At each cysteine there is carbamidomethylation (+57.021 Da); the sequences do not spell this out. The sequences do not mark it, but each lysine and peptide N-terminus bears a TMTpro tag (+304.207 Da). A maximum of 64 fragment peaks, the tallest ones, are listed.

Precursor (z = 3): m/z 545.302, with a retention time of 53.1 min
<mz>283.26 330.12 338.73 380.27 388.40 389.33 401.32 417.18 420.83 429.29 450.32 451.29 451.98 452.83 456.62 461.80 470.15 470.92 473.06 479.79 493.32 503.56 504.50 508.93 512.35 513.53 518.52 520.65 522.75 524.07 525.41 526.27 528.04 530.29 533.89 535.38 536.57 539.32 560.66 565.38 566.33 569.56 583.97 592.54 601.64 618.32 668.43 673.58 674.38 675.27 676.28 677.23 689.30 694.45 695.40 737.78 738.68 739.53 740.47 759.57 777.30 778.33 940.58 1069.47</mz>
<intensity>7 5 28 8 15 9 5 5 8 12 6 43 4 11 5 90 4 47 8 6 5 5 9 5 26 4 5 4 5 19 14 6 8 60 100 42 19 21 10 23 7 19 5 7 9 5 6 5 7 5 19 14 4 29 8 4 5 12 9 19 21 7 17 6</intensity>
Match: LEETYT(+27.99)NK
Assignment confidence: fairly high
Chemical formula: C60[13C]14H118N12[15N]4O24 | Calculated mass: 1632.8856 Da | Explained intensity: 43% | Bonds covered: 5 of 7 | Protein: Hydroxymethylglutaryl-CoA synthase, mitochondrial (Hmgcs2, P54869) | Location: 343-350 | Precursor neutral mass: 1632.884 Da | Order not fixed by the main ion series: L1-E3
Fragment ions:
451.29  y(1)
565.38  y(2)
283.26  y(2)++
694.45  y(3)
429.29  y(4)++
479.79  y(5)++
777.30  b(4)
940.58  b(5)
470.92  b(5)++
1069.47  b(6)
535.38  b(6)++
380.27  b(4)-H2O++
461.80  b(5)-H2O++
676.28  b(3) or y(3)-H2O
539.32  precursor-H2O+++
566.33  y(2) isotope
695.40  y(3) isotope
778.33  b(4) isotope

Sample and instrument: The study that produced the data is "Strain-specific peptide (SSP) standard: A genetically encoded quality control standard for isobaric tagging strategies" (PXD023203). Sample origin: Mus musculus. Conditions of this sample: material: liver; mixed channels: liver from 8 mouse strains (129S1/SvImJ, A/J, C57BL/6J, CAST/EiJ, NOD/ShiLtJ, NZO/HlLtJ, PWK/PhJ, WSB/EiJ). Enzyme used for proteolysis: trypsin. Setup: Orbitrap Eclipse, CID. MS2 resolution: low (0.5 m/z tolerance).